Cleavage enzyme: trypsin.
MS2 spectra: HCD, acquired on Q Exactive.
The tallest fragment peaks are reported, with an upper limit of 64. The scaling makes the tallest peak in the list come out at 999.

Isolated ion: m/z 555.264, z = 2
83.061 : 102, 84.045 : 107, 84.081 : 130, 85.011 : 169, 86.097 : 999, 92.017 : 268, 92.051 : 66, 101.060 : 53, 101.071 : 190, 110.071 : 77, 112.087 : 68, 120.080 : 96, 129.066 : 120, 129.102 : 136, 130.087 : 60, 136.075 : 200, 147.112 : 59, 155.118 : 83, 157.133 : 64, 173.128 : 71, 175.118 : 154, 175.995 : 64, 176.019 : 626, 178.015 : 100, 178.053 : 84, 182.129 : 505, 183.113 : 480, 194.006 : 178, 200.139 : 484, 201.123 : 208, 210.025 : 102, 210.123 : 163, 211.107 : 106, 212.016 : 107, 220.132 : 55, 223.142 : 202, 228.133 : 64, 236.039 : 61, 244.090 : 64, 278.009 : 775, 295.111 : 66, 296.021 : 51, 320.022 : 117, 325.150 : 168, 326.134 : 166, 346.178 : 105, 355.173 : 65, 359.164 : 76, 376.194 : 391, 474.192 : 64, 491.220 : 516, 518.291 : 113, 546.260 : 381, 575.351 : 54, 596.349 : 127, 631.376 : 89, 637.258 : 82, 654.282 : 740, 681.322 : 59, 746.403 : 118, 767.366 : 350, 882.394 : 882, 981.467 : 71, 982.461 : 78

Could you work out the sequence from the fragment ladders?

The precursor, m/z 555.264 with charge state 2+, has neutral mass 1108.513 Da.

From a start of water plus a proton (19.018), the y ions read from the C-terminal end:
y1 175.118: +156.100 = R
y3 376.194: +201.076 = a gap that could be N + S
y4 491.220: +115.026 = D
y5 654.282: +163.062 = Y
y6 767.366: +113.084 = L/I
y7 882.394: +115.028 = D
y8 981.467: +99.073 = V
Taking the last y ion from MH+ leaves 128.05 = Q

The steps fix QVDLYD[201.076 Da]R, where a mass stands for residues that they leave open. Each L may be isoleucine.

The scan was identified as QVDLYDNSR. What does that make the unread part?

NS weighs 201.075, for the gap of 201.076.
The whole peptide comes to 1108.515 Da, against 1108.513 measured.

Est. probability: 99%
Peaks accounted for: 175.118 = y1, 376.194 = y3, 491.220 = y4, 654.282 = y5, 767.366 = y6, 882.394 = y7, 981.467 = y8, 228.133 = b2, 359.164 = y3-NH3, 474.192 = y4-NH3, 637.258 = y5-NH3, 210.123 = b2-H2O, 211.107 = b2-NH3, 325.150 = b3-H2O, 326.134 = b3-NH3, 101.071 = a1, 200.139 = a2, 546.260 = parent-H2O++, 84.045 = imm Q-NH3, 86.097 = imm L/I, 112.087 = imm R-NH3, 136.075 = imm Y